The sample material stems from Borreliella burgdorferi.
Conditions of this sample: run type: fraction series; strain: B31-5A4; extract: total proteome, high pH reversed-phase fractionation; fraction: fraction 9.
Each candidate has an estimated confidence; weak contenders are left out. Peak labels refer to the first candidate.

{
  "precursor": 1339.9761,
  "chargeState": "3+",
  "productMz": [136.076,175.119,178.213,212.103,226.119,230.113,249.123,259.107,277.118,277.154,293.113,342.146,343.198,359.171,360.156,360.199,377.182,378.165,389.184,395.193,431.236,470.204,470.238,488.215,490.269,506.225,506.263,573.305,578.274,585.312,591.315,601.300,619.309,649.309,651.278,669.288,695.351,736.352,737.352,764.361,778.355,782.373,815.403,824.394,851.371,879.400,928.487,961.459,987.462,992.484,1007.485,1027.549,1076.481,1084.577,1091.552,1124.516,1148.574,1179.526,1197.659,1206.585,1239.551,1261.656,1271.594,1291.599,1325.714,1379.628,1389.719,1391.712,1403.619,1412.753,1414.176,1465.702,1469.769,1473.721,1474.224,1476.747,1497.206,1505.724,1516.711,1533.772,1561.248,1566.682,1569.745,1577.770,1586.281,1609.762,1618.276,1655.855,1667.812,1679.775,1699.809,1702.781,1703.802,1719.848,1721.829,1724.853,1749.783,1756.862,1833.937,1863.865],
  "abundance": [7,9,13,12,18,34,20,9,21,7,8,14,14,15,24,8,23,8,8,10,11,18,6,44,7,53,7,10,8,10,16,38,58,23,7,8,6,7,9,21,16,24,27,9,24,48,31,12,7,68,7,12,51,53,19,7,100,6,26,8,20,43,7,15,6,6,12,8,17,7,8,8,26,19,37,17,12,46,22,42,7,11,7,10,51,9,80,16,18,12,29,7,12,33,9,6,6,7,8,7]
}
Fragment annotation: 136.076: imm. Y, 175.119: y1, 212.103: int. TQ-18, 226.119: int. PQ, 230.113: int. TQ, 249.123: a2, 259.107: b2-18, 277.118: b2, 277.154: int. IY, 343.198: int. TQI, 359.171: int. FTQ-18, 360.156: b3-18, 360.199: y3, 377.182: int. FTQ, 378.165: b3, 389.184: int. YPQ, 431.236: y4, 470.238: int. PSWV, 488.215: b4-18, 490.269: int. FTQI, 506.225: b4, 506.263: int. TQIY, 578.274: y5, 585.312: y6-64, 591.315: a5, 601.300: b5-18, 619.309: b5, 649.309: y6, 695.351: int. PQPSWV, 736.352: int. PSWVEH, 737.352: int. PSWVEH 13C, 764.361: b6-18, 778.355: y7, 782.373: b6, 815.403: y8-64, 928.487: y9-64, 992.484: y9, 1007.485: b8, 1027.549: y10-64, 1084.577: y11-64, 1091.552: y10, 1148.574: y11, 1197.659: y12-64, 1206.585: y22(2+), 1261.656: y12, 1325.714: y13-64, 1389.719: y13, 1412.753: y14-64, 1469.769: y15-64, 1473.721: y27-64(2+), 1474.224: y27-64(2+) 13C, 1497.206: y27-17(2+), 1505.724: y27(2+), 1533.772: y15, 1561.248: b27-17(2+), 1586.281: y29-64(2+), 1609.762: y29-17(2+), 1618.276: y29(2+), 1655.855: y16-64, 1667.812: y30-64(2+), 1699.809: y30(2+), 1719.848: y16
Leading candidate: EFTQIYPQPSWVEHDPTEIWGSQLGVITEAM[+15.9949]ANAR picked at isotope +1 - 99%
Molecular formula: C180H266N46O57S
Calculated mass: 4015.9051 Da
Share of listed intensity explained: 75%
Bond coverage: 20 of 34
Observed mass: 4016.906 Da (M+1 peak)
Residues whose order the peaks leave open: E1-F2, P7-Q8, P9-E13, H14-I19, G21-S22, I27-T28, N33-A34